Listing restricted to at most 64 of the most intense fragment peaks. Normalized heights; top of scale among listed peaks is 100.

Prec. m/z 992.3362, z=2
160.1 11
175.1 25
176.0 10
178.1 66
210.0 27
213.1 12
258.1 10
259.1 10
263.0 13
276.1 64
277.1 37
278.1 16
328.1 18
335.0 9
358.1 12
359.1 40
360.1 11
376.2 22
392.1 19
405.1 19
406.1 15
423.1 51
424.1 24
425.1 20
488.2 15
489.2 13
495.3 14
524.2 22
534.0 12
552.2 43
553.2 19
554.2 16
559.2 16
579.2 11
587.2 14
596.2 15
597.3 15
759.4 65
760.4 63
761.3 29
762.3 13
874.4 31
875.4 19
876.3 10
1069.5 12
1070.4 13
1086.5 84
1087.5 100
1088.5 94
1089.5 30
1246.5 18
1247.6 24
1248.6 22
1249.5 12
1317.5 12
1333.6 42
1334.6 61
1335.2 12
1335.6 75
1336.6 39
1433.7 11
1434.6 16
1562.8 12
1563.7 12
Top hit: C(cam)DM(ox)EVSC(cam)PDDYTC(cam)C(cam)R - secure, 99%
Modifications: carbamidomethylation on C1, oxidation on M3, carbamidomethylation on C7, carbamidomethylation on C13 and carbamidomethylation on C14; Chemical formula: C74H114N22O32S5; Explained intensity: 32%; Backbone bonds with an ion: 11 of 14; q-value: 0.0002
Peak assignments:
y1 175.1
b2-H2O 258.1
b2 276.1
b3-H2O 405.1
b3 423.1
y3 495.3
a4 524.2
b4 552.2
b4 isotope 553.2
y4-NH3 579.2
y4 596.2
y5 759.4
y6 874.4
y6 isotope 875.4
y8 1086.5
y9 1246.5
y10 1333.6

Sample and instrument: Cleaved with trypsin. Fragmentation = HCD. Fragment tolerance: 0.5 m/z.